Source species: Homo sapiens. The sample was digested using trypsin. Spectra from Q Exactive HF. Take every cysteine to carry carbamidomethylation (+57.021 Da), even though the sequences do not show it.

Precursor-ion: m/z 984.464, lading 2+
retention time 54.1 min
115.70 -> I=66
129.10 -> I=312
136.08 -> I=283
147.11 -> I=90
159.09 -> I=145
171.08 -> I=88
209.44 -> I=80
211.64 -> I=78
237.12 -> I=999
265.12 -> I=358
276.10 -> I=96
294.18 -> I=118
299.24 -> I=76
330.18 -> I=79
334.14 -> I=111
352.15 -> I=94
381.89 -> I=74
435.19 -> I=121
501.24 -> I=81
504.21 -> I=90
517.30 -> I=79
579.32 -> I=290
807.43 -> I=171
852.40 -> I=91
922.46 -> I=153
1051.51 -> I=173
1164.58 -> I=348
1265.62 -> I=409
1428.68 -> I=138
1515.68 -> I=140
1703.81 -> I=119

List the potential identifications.
TYSTSYTLEDLDREFK
Match confidence: very strong, 99%

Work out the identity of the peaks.
237.12 [a2] | 1265.62 [y10] | 265.12 [b2] | 1164.58 [y9] | 129.10 [y1-H2O] | 579.32 [y4] | 136.08 [immonium Y] | 1051.51 [y8] | 807.43 [y6] | 922.46 [y7] | 1428.68 [y11] | 435.19 [b4-H2O] | 1703.81 [y14] | 294.18 [y2] | 334.14 [b3-H2O] | 352.15 [b3] | 852.40 [y14^2] | 147.11 [y1]

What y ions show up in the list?
y1, y2, y4, y6, y7, y8, y9, y10, y11 and y14.

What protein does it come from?
UDP-glucuronosyltransferase 1A9 (UGT1A9, O60656), residues 76 to 91.